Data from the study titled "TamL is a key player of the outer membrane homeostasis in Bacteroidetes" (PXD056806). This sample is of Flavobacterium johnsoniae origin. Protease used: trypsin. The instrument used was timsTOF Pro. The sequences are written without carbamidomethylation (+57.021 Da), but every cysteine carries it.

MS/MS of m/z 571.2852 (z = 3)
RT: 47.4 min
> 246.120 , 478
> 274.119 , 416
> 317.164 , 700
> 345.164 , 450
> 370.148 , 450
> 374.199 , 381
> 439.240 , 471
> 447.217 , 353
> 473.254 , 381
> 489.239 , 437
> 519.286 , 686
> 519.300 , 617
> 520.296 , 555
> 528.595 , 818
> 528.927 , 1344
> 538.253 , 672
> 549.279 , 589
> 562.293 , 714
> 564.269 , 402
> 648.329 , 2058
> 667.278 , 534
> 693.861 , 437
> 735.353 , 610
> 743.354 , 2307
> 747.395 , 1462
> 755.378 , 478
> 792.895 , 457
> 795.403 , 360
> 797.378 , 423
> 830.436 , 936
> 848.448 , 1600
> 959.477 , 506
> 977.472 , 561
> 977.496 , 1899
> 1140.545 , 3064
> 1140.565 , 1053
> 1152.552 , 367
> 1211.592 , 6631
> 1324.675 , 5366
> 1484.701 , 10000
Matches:
- GAVCLAYETVEKTDR 99%
Explained intensity: 74% | Cleavages seen: 10 of 14 | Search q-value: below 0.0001 | Measured neutral mass: 1710.834 Da | Order taken from the database: G1-A2, K12-R15
Peak identities:
> 246.120 , 478 [?]
> 274.119 , 416 [int CL]
> 317.164 , 700 [?]
> 345.164 , 450 [?]
> 370.148 , 450 [b4-H2O]
> 374.199 , 381 [y6²⁺]
> 439.240 , 471 [?]
> 447.217 , 353 [?]
> 473.254 , 381 [?]
> 489.239 , 437 [y8²⁺]
> 519.286 , 686 [y4]
> 519.300 , 617 [?]
> 520.296 , 555 [?]
> 528.595 , 818 [y13³⁺]
> 528.927 , 1344 [y13³⁺+i]
> 538.253 , 672 [?]
> 549.279 , 589 [?]
> 562.293 , 714 [?]
> 564.269 , 402 [?]
> 648.329 , 2058 [y5]
> 667.278 , 534 [?]
> 693.861 , 437 [?]
> 735.353 , 610 [b7]
> 743.354 , 2307 [?]
> 747.395 , 1462 [y6]
> 755.378 , 478 [?]
> 792.895 , 457 [?]
> 795.403 , 360 [?]
> 797.378 , 423 [?]
> 830.436 , 936 [y7-H2O]
> 848.448 , 1600 [y7]
> 959.477 , 506 [y8-H2O]
> 977.472 , 561 [?]
> 977.496 , 1899 [y8]
> 1140.545 , 3064 [y9]
> 1140.565 , 1053 [?]
> 1152.552 , 367 [?]
> 1211.592 , 6631 [y10]
> 1324.675 , 5366 [y11]
> 1484.701 , 10000 [y12]